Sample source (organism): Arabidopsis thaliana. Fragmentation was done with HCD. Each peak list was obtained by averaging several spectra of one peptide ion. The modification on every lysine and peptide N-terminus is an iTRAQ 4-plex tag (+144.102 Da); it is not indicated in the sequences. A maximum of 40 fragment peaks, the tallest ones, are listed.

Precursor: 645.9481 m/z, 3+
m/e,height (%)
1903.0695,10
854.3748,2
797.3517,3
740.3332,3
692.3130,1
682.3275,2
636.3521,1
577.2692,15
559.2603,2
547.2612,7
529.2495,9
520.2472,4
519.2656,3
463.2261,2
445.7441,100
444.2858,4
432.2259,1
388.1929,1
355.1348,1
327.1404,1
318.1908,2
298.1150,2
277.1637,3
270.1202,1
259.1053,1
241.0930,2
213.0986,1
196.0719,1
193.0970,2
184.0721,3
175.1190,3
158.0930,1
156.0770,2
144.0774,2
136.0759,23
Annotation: 175.1190 -> y1; 463.2261 -> y5; 520.2472 -> y6; 577.2692 -> y7; 740.3332 -> y8; 797.3517 -> y9; 854.3748 -> y10; 547.2612 -> b6; 158.0930 -> y1-NH3; 388.1929 -> y4-H2O; 559.2603 -> y7-H2O; 529.2495 -> b6-H2O; 692.3130 -> b7-H2O; 318.1908 -> a3; 519.2656 -> a6; 259.1053 -> int(GSGG); 136.0759 -> Y immonium
Assignment: GGSGGSYGGGGSGGGYGGGSGSR
Reliability: 0.90
Chemical formula: C73[13C]3H114N27[15N]O32; Order taken from the database: G1-S6, Y7-G13, G19-S22